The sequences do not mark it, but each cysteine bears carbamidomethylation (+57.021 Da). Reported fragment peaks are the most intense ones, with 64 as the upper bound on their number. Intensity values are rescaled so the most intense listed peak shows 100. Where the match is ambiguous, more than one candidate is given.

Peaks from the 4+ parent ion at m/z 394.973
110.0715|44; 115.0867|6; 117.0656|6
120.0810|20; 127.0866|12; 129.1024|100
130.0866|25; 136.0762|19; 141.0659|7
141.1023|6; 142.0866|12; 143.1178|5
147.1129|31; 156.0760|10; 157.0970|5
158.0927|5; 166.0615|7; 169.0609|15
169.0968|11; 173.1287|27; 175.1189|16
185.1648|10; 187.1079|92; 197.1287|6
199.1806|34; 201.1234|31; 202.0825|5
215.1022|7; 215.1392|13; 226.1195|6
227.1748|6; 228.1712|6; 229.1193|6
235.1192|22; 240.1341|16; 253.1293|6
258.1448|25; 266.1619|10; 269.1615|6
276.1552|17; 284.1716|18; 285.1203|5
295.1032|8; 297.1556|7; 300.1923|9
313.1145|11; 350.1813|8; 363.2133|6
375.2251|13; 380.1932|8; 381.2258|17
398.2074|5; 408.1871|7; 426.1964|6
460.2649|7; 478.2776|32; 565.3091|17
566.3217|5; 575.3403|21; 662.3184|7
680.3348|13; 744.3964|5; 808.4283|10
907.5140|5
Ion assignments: y1-H2O = 129.1024, imm. H = 110.0715, a2 = 199.1806, y4 = 478.2776, y1 = 147.1129, y1-NH3 = 130.0866, int(GSL) = 258.1448, y2 = 284.1716, y5 = 565.3091, y3 = 381.2258, int(GSL-H2O) = 240.1341, y6 = 680.3348, y2-H2O = 266.1619, y7 = 808.4283, int(SLV) = 300.1923, y6-H2O = 662.3184, y4-H2O = 460.2649, b2 = 227.1748, y3-H2O = 363.2133, int(GGS) = 202.0825
Top candidate: LLEGGSLVKDSPPHK, very strong
Modified residues: none
Explained intensity: 45%
Bonds covered: 8 of 14
Neutral mass: 1575.863 Da

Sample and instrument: Fragmentation method: HCD. Origin: chemical peptide synthesis.